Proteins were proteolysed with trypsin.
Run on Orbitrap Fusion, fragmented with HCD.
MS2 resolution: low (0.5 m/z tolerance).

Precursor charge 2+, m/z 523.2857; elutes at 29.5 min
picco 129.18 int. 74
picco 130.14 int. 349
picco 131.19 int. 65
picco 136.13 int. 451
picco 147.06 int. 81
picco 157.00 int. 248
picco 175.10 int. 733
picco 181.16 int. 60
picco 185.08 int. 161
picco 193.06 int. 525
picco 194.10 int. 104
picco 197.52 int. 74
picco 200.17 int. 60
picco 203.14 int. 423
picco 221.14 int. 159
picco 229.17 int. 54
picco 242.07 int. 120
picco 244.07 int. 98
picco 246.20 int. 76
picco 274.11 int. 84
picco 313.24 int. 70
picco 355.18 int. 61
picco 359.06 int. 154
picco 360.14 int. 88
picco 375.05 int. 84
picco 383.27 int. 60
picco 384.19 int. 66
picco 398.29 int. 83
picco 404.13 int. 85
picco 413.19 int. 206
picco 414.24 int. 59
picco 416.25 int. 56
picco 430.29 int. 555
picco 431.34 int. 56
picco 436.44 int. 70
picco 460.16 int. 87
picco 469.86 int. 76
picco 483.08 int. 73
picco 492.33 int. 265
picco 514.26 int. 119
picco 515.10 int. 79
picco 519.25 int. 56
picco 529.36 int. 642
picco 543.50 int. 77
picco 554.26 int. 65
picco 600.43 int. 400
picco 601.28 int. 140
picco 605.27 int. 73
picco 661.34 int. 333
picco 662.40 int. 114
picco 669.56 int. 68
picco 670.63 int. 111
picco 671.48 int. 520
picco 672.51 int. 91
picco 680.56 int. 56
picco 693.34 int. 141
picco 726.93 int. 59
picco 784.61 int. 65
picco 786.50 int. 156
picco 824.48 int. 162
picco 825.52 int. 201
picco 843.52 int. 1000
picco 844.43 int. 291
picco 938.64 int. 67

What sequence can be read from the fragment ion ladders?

With a charge of 2+, the precursor at m/z 523.2857 amounts to 1044.557 Da as a neutral molecule.

Starting from water plus a proton (19.018), the y series reads from the C-terminus:
y2 246.20: +227.18 = a gap (could be A + R, or K/Q + V, or L/I + N, in either order)
y4 430.29: +184.09 = a gap (could be A + L/I, or P + S, in either order)
y5 529.36: +99.07 = V
y6 600.43: +71.07 = A
y7 671.48: +71.05 = A
y8 786.50: +115.02 = D
y9 843.52: +57.02 = G
Final y -> MH+: 202.04 = a gap (could be A + M, or D + S, or T + T, in either order)

The b ions, taken from the N-terminus, build up from a proton (1.007):
b2 203.14: +202.13 = a gap (could be A + M, or D + S, or T + T, in either order)
b4 375.05: +171.91 = a gap (could be A + T, or D + G, in either order)

These singly charged ions give only part of the sequence: (202.13 Da)GDAAV(184.09 Da)(227.18 Da).

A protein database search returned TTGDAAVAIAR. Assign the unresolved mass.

202.13 = TT (calculated 202.095)
184.09 = AI (calculated 184.121)
227.18 = AR (calculated 227.138)
The whole peptide comes to 1044.556 Da, against 1044.557 measured.

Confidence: very high
Identified fragments: 843.52 is y9+; 175.10 is a2+ or y1+; 529.36 is y5+; 430.29 is y4+; 671.48 is y7+; 203.14 is b2+; 600.43 is y6+; 844.43 is y9+ iso1; 413.19 is y4-NH3+ or y9-H2O++; 825.52 is y9-H2O+; 185.08 is b2-H2O+; 786.50 is y8+; 601.28 is y6+ iso1; 242.07 is b3-H2O+; 514.26 is parent-H2O++; 672.51 is y7+ iso1; 375.05 is b4+; 246.20 is y2+; 431.34 is y4+ iso1; 229.17 is y2-NH3+